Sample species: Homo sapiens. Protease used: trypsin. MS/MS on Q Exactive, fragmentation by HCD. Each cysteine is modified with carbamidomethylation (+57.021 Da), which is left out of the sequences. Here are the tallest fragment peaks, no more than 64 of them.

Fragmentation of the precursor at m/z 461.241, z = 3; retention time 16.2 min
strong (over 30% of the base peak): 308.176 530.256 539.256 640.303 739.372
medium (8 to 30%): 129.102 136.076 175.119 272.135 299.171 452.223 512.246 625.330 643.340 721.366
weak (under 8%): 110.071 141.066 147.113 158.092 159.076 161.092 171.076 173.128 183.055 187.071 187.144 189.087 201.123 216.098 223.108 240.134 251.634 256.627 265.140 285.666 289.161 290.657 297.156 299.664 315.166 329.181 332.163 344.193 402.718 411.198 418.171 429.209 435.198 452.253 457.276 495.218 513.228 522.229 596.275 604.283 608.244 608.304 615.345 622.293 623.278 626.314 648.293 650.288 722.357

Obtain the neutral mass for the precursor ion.
In daltons, 1380.701, from (m/z − 1.00728) × 3.

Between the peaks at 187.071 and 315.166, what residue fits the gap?
With a residue mass of 128.095, lysine (K) matches the gap of 128.095.

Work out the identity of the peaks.
imm Y = 136.076 | y_1-NH3 = 158.092 | a_2 = 159.076 | int. TS-CO = 161.092 | int. TS-H2O = 171.076 | int. VT-CO = 173.128 | y_1 = 175.119 | b_2 = 187.071 | int. TS = 189.087 | int. VT = 201.123 | int. NT = 216.098 | b_5-H2O++ = 256.627 | y_2-NH3 = 272.135 | y_2 = 289.161 | b_3-H2O = 297.156 | b_3 = 315.166 | int. NTI = 329.181 | int. KNT = 344.193 | b_4-H2O = 411.198 | b_4 = 429.209 | y_3-NH3 = 435.198 | y_3 = 452.223 | int. KNTI = 457.276 | b_5-H2O = 512.246 | b_5-NH3 = 513.228 | y_4-NH3 = 522.229 | b_5 = 530.256 | y_4 = 539.256 | a_6 = 615.345 | y_5-H2O = 622.293 | y_5-NH3 = 623.278 | b_6-H2O = 625.330 | b_6-NH3 = 626.314 | y_5 = 640.303 | b_6 = 643.340 | y_6-H2O = 721.366 | y_6 = 739.372

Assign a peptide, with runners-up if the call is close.
GEKNTIVTSYNR
Match confidence: 0.99

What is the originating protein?
Aconitate hydratase, mitochondrial (ACO2, Q99798), residues 463 to 474.

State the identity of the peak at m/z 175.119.
The ion observed at m/z 175.119 is y_1. It represents the last residue (R), charge 1+.